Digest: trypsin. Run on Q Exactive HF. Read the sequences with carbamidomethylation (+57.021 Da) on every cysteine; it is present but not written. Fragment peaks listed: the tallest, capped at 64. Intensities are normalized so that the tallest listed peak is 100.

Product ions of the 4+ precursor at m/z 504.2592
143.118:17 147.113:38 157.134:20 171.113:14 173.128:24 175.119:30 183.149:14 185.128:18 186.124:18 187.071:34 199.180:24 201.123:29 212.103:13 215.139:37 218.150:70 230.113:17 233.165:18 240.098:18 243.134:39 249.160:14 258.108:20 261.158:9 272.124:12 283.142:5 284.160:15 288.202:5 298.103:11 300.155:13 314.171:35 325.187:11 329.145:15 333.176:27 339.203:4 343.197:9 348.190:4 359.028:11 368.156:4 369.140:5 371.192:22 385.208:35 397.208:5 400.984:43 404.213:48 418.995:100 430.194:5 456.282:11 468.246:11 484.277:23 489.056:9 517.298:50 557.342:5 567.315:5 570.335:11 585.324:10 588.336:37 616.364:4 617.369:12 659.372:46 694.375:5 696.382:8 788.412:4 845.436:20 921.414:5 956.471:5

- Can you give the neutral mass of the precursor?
  First m/z − 1.00728, then × 4: 2013.008 Da.

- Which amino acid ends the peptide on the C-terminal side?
  Lysine, K.

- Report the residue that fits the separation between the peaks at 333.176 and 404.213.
  The gap equals 71.037 and corresponds to alanine (A), which has a residue mass of 71.037.

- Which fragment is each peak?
  147.11 is y1 +K; 218.15 is y2 +A; 333.18 is y3 +D; 404.21 is y4 +A; 517.30 is y5 +L; 588.34 is y6 +A; 659.37 is y7 +A; 788.41 is y8 +E; 845.44 is y9 +G; 243.13 is b2 +LE; 314.17 is b3 +A; 385.21 is b4 +A; 484.28 is b5 +V; 585.32 is b6 +T; 201.12 is y2-NH3; 956.47 is y10-NH3; 567.32 is b6-H2O; 215.14 is a2; 456.28 is a5; 143.12 is internal AV-CO; 157.13 is internal AL-CO; 171.11 is internal AV; 185.13 is internal AL; 187.07 is internal GE; 212.10 is internal TQ-H2O; 230.11 is internal TQ; 240.10 is internal EQ-H2O; 258.11 is internal EQ; 272.12 is internal EAA; 300.16 is internal LAD; 329.15 is internal QAE; 343.20 is internal AAVT; 371.19 is internal EAAV; 430.19 is internal TQAE

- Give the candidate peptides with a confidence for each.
  LEAAVTQAEQQGEAALADAK - 0.99

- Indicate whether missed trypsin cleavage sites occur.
  None were missed.

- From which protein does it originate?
  IF rod domain-containing protein (LOC102183766, A0A452F6T2), residues 351 to 370; number of other genes with the same peptide: 1.